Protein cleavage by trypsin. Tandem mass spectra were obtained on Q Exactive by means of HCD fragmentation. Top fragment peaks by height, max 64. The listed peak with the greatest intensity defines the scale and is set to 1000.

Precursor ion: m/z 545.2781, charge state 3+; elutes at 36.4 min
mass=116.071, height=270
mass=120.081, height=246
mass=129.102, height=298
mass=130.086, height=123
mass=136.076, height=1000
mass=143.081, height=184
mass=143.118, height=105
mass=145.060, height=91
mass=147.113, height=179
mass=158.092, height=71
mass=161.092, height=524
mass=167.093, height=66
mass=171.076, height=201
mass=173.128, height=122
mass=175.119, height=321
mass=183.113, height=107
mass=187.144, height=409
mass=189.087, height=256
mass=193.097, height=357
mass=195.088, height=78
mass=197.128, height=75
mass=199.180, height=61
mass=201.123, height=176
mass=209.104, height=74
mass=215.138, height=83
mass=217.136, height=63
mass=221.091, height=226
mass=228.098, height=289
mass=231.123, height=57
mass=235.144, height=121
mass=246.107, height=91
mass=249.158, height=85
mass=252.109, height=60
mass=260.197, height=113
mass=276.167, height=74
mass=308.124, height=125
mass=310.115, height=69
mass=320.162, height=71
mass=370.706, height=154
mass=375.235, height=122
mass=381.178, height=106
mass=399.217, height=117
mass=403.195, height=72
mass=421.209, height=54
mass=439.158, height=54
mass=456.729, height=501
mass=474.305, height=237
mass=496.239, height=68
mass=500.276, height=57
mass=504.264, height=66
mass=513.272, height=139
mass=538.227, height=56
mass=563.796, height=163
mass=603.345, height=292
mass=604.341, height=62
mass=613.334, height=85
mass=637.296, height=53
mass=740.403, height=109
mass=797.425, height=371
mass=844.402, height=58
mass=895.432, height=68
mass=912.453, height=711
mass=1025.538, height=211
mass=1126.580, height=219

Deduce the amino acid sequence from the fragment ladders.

The precursor, m/z 545.2781 with charge state 3+, has neutral mass 1632.812 Da.

Start at 19.018 (water plus a proton) and follow the y series from the C-terminus:
y1 175.119: +156.101 = R
y2 276.167: +101.048 = T
y3 375.235: +99.068 = V
y4 474.305: +99.070 = V
y5 603.345: +129.040 = E
y6 740.403: +137.058 = H
y7 797.425: +57.022 = G
y8 912.453: +115.028 = D
y9 1025.538: +113.085 = L/I
y10 1126.580: +101.042 = T
Last y ion to MH+: 507.24 = a gap of unknown composition

The b-ion series, read from the N-terminus, with a start of 1.007 (one proton):
b2 189.087: +188.080 = maybe G + M, or S + T; order not shown
b3 246.107: +57.020 = G

Given the precursor mass, the b ion at 246.107 and the y ion at 1126.580 break bonds that are 262.14 apart: maybe V + Y; order not shown

That gives (188.080 Da)G(262.14 Da)TLDGHEVVTR; these steps do not settle the rest. L = Leu or Ile.

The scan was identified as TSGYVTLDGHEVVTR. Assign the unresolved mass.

The gap of 188.080 is TS, calculated 188.080.
The gap of 262.14 is YV, calculated 262.132.
The whole peptide comes to 1632.811 Da, against 1632.812 measured.

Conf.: almost certain
Matched peaks:
136.076 Imm-Y
145.060 int(SG)
158.092 y1-NH3
161.092 a2
167.093 int(GH-CO)
171.076 b2-H2O
173.128 int(VT-CO)
175.119 y1
183.113 int(VT-H2O)
187.144 int(TL-CO)
189.087 b2
193.097 int(GY-CO)
195.088 int(GH)
197.128 int(TL-H2O)
201.123 int(VT)
215.138 int(TL)
221.091 int(GY)
228.098 b3-H2O
246.107 b3
276.167 y2
308.124 int(SGY)
310.115 int(DGH)
320.162 int(GYV)
370.706 y6^2
375.235 y3
399.217 y7^2
421.209 int(GYVT)
439.158 int(DGHE)
456.729 y8^2
474.305 y4
504.264 y9-H2O^2
513.272 y9^2
563.796 y10^2
603.345 y5
613.334 y11^2
740.403 y6
797.425 y7
895.432 y8-NH3
912.453 y8
1025.538 y9
1126.580 y10